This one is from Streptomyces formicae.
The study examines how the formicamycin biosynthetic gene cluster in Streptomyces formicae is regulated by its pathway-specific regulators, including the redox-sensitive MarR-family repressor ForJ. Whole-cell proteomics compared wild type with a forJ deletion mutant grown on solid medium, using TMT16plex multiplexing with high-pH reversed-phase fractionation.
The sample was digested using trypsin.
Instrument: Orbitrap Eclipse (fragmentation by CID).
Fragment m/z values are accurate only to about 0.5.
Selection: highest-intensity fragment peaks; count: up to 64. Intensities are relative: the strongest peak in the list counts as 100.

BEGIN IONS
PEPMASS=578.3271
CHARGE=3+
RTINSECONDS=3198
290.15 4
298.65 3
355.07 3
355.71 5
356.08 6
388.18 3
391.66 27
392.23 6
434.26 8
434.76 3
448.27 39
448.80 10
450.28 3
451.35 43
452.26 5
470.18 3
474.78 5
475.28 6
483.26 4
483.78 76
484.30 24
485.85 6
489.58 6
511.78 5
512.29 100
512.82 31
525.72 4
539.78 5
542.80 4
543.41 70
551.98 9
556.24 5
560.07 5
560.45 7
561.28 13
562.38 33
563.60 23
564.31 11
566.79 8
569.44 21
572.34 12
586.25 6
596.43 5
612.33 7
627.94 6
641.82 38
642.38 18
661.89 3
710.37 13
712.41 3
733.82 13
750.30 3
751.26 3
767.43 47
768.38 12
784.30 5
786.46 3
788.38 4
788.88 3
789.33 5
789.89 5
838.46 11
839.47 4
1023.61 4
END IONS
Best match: (+304.21)-PGHADLAGMQK(+304.21) - 0.99
Elemental formula: C63[13C]14H127N17[15N]4O21S
Monoisotopic mass: 1731.9587 Da
Error: +0.4 ppm
Bonds covered: 6 of 10
Precursor neutral mass: 1731.959 Da
Residues whose order the peaks leave open: P1-H3, A4-D5, M9-Q10
Labelled peaks: 391.66 = b5^2, 448.27 = b6^2, 451.35 = y1, 452.26 = y1 13C, 483.78 = b7^2, 512.29 = b8^2, 561.28 = y2-H2O, 562.38 = y2-NH3, 569.44 = y8^2, 572.34 = precursor-H2O^3, 596.43 = b3, 641.82 = b10^2, 710.37 = y3, 767.43 = y4, 768.38 = y4 13C, 838.46 = y5, 839.47 = y5 13C, 1023.61 = b8